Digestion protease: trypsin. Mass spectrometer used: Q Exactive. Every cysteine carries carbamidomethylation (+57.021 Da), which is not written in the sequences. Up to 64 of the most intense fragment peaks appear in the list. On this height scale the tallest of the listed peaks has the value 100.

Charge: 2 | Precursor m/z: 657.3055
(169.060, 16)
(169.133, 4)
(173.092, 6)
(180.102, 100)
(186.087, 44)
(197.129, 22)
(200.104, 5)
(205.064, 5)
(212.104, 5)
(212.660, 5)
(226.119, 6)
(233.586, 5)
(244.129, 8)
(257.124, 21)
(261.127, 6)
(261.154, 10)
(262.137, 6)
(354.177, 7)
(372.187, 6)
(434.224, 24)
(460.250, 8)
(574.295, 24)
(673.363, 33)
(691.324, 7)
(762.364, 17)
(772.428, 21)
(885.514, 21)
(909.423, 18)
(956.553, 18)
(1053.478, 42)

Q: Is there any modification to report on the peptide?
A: Yes (oxidation on M2).

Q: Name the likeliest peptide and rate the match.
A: LM[Oxidation]GSFAQETADK
Confidence in the match: very strong, 99%

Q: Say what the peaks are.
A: 262.137 is y2 | 434.224 is y4 | 691.324 is y6 | 762.364 is y7 | 909.423 is y8 | 1053.478 is y10 | 261.127 is b2 | 244.129 is y2-H2O | 197.129 is b2-CH4SO
Looks chimeric with: GQATALVVNAQNK (2+), giving 186.087 is b2 | 257.124 is b3 | 261.154 is y2 | 460.250 is y4 | 574.295 is y5 | 673.363 is y6 | 772.428 is y7 | 885.514 is y8 | 956.553 is y9